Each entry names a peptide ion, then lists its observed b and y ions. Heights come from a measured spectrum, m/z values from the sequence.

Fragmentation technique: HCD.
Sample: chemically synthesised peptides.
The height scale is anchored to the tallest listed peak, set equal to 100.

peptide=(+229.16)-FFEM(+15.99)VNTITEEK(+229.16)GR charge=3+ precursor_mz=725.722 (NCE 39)
* (175.119 : 46.80) (y(1))
* (232.140 : 14.89) (y(2))
* (295.203 : 57.47) (y(3)^2)
* (359.724 : 43.63) (y(4)^2)
* (377.239 : 100.00) (b(1))
* (424.245 : 18.09) (y(5)^2)
* (474.769 : 27.66) (y(6)^2)
* (524.307 : 59.57) (b(2))
* (531.311 : 41.48) (y(7)^2)
* (581.835 : 21.28) (y(8)^2)
* (589.398 : 15.95) (y(3))
* (638.857 : 23.40) (y(9)^2)
* (653.350 : 98.93) (b(3))
* (688.391 : 38.31) (y(10)^2)
* (718.441 : 20.21) (y(4))
* (761.908 : 11.70) (y(11)^2)
* (800.385 : 38.31) (b(4))
* (847.484 : 17.02) (y(5))
* (899.453 : 14.89) (b(5))
* (899.964 : 7.45) (y(13)^2)
* (948.531 : 70.21) (y(6))
* (972.513 : 5.32) (b(12)^2)
* (1001.024 : 11.70) (b(13)^2)
* (1013.496 : 7.45) (b(6))
* (1061.615 : 17.02) (y(7))
* (1114.544 : 5.32) (b(7))
* (1162.663 : 12.77) (y(8))
* (1276.706 : 23.40) (y(9))
* (1375.774 : 6.38) (y(10))

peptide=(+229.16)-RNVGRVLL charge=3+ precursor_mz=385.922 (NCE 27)
* (132.102 : 90.92) (y(1))
* (193.639 : 72.71) (b(1)^2)
* (245.186 : 27.27) (y(2))
* (250.661 : 81.84) (b(2)^2)
* (300.195 : 9.09) (b(3)^2)
* (344.254 : 27.27) (y(3))
* (406.756 : 13.64) (b(5)^2)
* (500.314 : 68.16) (b(2))
* (557.377 : 100.00) (y(5))
* (656.445 : 45.46) (y(6))
* (770.488 : 22.73) (y(7))

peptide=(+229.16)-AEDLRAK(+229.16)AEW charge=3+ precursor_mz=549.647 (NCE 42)
* (205.097 : 6.00) (y(1))
* (301.207 : 12.00) (b(1))
* (407.735 : 3.00) (b(5)^2)
* (430.250 : 21.00) (b(2))
* (495.290 : 2.00) (y(6)^2)
* (545.277 : 100.00) (b(3))
* (551.832 : 58.98) (y(7)^2)
* (609.346 : 2.00) (y(8)^2)
* (658.361 : 5.00) (b(4))
* (673.867 : 1.00) (y(9)^2)
* (833.472 : 7.00) (y(5))
* (885.499 : 3.00) (b(6))

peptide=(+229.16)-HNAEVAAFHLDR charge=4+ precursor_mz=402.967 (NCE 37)
* (175.119 : 66.99) (y(1))
* (184.118 : 27.00) (b(1)^2)
* (241.140 : 75.98) (b(2)^2)
* (270.648 : 58.01) (y(4)^2)
* (276.658 : 30.00) (b(3)^2)
* (290.146 : 21.00) (y(2))
* (341.180 : 41.99) (b(4)^2)
* (344.182 : 18.99) (y(5)^2)
* (353.186 : 2.00) (y(9)^3)
* (367.229 : 100.00) (b(1))
* (379.701 : 13.00) (y(6)^2)
* (390.714 : 17.00) (b(5)^2)
* (403.230 : 74.02) (y(3))
* (415.219 : 15.00) (y(7)^2)
* (426.232 : 5.00) (b(6)^2)
* (464.754 : 2.00) (y(8)^2)
* (481.272 : 34.01) (b(2))
* (535.285 : 2.00) (b(8)^2)
* (540.289 : 56.98) (y(4))
* (552.309 : 11.00) (b(3))
* (681.352 : 24.00) (b(4))
* (687.357 : 28.00) (y(5))
* (758.394 : 22.00) (y(6))
* (780.420 : 4.00) (b(5))
* (829.432 : 23.00) (y(7))
* (851.457 : 4.00) (b(6))
* (922.494 : 2.00) (b(7))
* (928.500 : 3.00) (y(8))